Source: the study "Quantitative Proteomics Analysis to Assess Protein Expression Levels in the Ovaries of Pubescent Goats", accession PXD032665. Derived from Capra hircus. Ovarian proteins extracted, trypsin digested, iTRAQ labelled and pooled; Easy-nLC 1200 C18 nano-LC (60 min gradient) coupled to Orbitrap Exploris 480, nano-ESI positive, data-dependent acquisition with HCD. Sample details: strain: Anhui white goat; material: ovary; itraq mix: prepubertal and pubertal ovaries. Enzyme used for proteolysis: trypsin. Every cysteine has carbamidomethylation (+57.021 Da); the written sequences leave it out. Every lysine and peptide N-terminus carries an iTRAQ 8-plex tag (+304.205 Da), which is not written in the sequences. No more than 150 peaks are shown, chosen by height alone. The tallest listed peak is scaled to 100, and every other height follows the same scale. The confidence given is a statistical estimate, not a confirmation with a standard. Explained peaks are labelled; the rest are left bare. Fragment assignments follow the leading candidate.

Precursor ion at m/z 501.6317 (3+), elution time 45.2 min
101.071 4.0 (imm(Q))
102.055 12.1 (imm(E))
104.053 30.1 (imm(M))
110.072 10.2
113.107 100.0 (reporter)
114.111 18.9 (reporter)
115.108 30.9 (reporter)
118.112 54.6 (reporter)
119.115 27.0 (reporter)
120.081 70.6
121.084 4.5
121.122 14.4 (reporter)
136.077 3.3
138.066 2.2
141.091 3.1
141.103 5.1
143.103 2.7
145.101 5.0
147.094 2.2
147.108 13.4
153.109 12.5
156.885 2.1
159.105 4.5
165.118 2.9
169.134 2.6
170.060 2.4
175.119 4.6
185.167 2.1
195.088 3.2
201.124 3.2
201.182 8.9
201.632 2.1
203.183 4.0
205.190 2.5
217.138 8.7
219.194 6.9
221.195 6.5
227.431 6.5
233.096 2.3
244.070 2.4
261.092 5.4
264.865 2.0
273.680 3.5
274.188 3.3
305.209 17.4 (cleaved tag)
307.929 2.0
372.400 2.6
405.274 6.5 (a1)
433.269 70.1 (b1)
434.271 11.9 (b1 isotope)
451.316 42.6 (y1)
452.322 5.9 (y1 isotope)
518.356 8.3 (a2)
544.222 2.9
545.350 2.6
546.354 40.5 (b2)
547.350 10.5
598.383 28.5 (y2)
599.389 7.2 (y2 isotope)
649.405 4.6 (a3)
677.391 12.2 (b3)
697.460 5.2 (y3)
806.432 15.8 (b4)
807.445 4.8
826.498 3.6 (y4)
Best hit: QLMEVFK [confident, 99%]
PTMs: only the fixed ones; Mass error: -3.7 ppm; Precursor neutral mass: 1501.873 Da; Residues whose order the peaks leave open: none